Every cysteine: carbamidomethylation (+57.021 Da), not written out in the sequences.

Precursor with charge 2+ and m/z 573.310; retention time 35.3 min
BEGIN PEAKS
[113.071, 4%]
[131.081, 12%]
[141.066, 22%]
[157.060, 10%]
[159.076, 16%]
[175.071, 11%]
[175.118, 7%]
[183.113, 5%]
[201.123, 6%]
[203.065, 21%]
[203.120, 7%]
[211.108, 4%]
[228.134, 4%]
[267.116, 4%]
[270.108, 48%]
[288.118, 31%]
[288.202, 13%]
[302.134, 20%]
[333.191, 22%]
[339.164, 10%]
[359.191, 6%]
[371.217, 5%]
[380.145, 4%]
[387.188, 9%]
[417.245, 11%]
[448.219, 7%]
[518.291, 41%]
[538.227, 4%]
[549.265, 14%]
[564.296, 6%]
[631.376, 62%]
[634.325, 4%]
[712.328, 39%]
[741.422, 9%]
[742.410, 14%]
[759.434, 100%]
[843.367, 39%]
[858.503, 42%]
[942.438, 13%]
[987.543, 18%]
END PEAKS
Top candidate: GTEVQLTELR
Chance of being right: 0.99
Modified residues: none
Chemical formula: C48H84N14O18
Share of listed intensity explained: 65%
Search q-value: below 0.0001
Protein's organism: Homo sapiens
Measured neutral mass: 1144.605 Da
Stretches of unproven order: G1-T2
Peaks accounted for:
a2	131.081
b2-H2O	141.066
b2	159.076
y1	175.118
internal VQ	228.134
b3-H2O	270.108
b3	288.118
y2	288.202
a4	359.191
y6-H2O++	371.217
b4	387.188
y3	417.245
y4	518.291
y5	631.376
y6-H2O	741.422
y6-NH3	742.410
y6	759.434
y7	858.503
y8	987.543
Apparently also in the isolation window: SDVMYTDWK [z=2] - b2 203.065, b3 302.134, y2 333.191, y3 448.219, y4 549.265, y5 712.328, y6 843.367, y7 942.438

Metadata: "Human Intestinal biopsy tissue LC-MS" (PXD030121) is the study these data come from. The specimen is from Homo sapiens. Sample details: material: colon biopsy tissue; clinical group: severe ulcerative colitis; treatment: none (no infliximab history). The sample was digested using trypsin. The fragmentation method was HCD, and the measurements were made on Orbitrap Exploris 480.